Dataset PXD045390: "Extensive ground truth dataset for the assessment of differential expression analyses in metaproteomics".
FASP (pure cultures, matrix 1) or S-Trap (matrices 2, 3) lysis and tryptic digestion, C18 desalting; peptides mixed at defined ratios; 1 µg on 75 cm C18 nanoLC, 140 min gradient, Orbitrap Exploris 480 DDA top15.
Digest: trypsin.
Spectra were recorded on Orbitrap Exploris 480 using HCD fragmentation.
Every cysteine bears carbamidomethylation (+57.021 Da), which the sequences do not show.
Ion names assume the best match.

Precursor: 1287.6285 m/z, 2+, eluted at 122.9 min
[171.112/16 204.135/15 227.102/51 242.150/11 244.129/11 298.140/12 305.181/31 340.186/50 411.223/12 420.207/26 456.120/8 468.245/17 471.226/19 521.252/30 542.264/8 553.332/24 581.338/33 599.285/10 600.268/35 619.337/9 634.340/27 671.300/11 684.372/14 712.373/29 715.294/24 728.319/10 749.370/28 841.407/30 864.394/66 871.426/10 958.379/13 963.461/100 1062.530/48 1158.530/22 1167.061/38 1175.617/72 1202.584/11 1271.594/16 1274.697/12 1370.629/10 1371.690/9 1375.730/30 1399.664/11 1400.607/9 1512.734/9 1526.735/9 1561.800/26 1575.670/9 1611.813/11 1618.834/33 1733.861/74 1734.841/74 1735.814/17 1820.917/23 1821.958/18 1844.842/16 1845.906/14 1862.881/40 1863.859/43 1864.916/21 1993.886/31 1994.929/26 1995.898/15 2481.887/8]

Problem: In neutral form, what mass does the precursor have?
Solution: 2573.242 Da, from (m/z − 1.00728) × 2.

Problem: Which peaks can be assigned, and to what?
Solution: 171.11 b(2) | 204.14 y(2) | 227.10 internal PE | 242.15 b(3) | 298.14 internal APE | 305.18 y(3) | 340.19 internal PEL | 411.22 internal IAPE | 420.21 y(4) | 468.25 b(5) | 471.23 internal PELM | 521.25 y(5) | 553.33 a(6) | 581.34 b(6) | 600.27 internal PELME | 634.34 y(6) | 684.37 a(7) | 712.37 b(7) | 715.29 internal PELMEN[Deamidated] | 749.37 y(7) | 841.41 b(8) | 864.39 y(8) | 963.46 y(9) | 1062.53 y(10) | 1158.53 y(22)-NH3^2 | 1167.06 y(22)^2 | 1175.62 y(11) | 1202.58 y(23)^2 | 1274.70 y(12) | 1375.73 y(13) | 1399.66 b(14) | 1512.73 b(15) | 1561.80 y(15) | 1611.81 b(16) | 1618.83 y(16) | 1733.86 y(17) | 1844.84 y(18)-H2O | 1862.88 y(18)

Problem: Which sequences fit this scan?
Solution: GIAPELMEN[Deamidated]GGETVLVVDDLTDTGK
Posterior probability: 0.99

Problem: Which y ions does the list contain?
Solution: y2, y3, y4, y5, y6, y7, y8, y9, y10, y11, y12, y13, y15, y16, y17, y18, y22 and y23.

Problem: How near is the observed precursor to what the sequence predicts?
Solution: Since the calculated m/z is 1287.6282, the error works out to +0.2 ppm.

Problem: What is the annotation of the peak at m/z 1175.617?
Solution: Ion y(11) is the peak at m/z 1175.617: the last 11 residues (LVVDDLTDTGK), charge 1+.